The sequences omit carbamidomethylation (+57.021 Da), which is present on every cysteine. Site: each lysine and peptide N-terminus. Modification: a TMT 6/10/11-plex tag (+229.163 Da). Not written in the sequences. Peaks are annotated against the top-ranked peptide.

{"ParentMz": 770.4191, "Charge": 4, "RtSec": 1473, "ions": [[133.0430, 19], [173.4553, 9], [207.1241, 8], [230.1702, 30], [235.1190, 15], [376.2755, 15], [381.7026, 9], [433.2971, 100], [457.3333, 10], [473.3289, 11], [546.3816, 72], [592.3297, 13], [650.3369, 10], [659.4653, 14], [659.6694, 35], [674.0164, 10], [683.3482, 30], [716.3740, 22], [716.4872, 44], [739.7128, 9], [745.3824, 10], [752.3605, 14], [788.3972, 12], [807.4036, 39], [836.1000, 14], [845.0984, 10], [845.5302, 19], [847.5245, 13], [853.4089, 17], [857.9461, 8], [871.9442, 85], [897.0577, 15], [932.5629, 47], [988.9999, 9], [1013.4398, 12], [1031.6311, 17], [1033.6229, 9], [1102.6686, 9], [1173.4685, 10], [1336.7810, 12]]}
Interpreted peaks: 433.2971 [y2], 871.9442 [b10++], 546.3816 [y3], 932.5629 [y7], 716.4872 [y5], 807.4036 [b17+++], 659.6694 [b12+++], 683.3482 [b13+++], 230.1702 [cleaved tag], 716.3740 [b14+++], 845.5302 [y6], 133.0430 [imm(C(cam))], 853.4089 [b5], 1031.6311 [y8], 235.1190 [int(PH)], 376.2755 [y1], 897.0577 [y13++], 659.4653 [y4], 752.3605 [b4], 592.3297 [b3], 847.5245 [y12++], 788.3972 [b16+++], 1336.7810 [y11], 1013.4398 [b6], 845.0984 [b18+++], 745.3824 [b15+++], 1173.4685 [b7], 457.3333 [int(VK)], 1102.6686 [y9], 988.9999 [b12++], 1033.6229 [y15++], 207.1241 [int(PH-CO)]
Sequences that fit:
#1 FTNCTCCIVKPHAVSEGLLGK [99%]
Elemental formula: C126[13C]12H227N32[15N]3O37S3 | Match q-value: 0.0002 | Taxon: Homo sapiens | Observed mass: 3077.647 Da

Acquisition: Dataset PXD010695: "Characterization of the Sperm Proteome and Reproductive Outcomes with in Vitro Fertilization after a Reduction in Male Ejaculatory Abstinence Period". The biological material was derived from Homo sapiens. Experimental condition: material: sperm from semen; clinical group: normal. Digestion was done with trypsin. Fragment spectra were generated by HCD and measured on Orbitrap Fusion.